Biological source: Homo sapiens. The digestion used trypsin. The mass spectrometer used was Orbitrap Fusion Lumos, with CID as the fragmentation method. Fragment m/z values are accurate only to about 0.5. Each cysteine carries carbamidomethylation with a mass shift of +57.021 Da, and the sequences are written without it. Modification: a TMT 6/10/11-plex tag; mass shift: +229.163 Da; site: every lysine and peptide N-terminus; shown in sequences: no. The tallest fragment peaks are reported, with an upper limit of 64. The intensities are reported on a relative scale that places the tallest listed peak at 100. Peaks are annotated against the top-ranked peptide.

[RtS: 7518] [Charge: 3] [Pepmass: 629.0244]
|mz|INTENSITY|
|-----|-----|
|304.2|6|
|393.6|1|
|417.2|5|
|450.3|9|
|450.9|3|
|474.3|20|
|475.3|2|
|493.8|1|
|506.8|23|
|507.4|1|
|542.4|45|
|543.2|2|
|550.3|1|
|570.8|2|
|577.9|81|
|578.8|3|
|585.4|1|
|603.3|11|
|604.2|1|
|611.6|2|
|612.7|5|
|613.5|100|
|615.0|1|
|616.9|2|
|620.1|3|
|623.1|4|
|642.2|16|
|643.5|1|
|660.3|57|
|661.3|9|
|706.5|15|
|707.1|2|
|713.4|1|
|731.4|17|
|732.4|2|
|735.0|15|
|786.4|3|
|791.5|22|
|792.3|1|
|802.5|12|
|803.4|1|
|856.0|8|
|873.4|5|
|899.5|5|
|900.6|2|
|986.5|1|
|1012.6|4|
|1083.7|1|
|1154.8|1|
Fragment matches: 304.2 y_2 +ER; 417.2 y_3 +L; 474.3 y_4 +G; 603.3 y_5 +E; 660.3 y_6 +G; 731.4 y_7 +A; 802.5 y_8 +A; 873.4 y_9 +A; 986.5 y_10 +L; 786.4 b_5; 899.5 b_6 +L; 450.3 b_6++; 1012.6 b_7 +L; 506.8 b_7++; 542.4 b_8++ +A; 577.9 b_9++ +A; 613.5 b_10++ +A; 642.2 b_11++ +G; 706.5 b_12++ +E; 735.0 b_13++ +G; 791.5 b_14++ +L; 856.0 b_15++ +E; 623.1 p-H2O+++; 475.3 y_4 M+1; 604.2 y_5 M+1; 661.3 y_6 M+1; 732.4 y_7 M+1; 803.4 y_8 M+1; 900.6 b_6 M+1
Proposed peptide: SNELLLLAAAGEGLER
Est. probability: 99%
Formula: C79[13C]4H142N21[15N]O27
Calculated mass: 1884.0519 Da
Precursor error: -0.3 ppm
Share of listed intensity explained: 93%
Backbone bonds with an ion: 11 of 15
From protein: Mitochondrial protein C2orf69 (C2orf69, Q8N8R5)
Taxon: Homo sapiens
Measured neutral mass: 1884.051 Da
Residues whose order the peaks leave open: S1-L5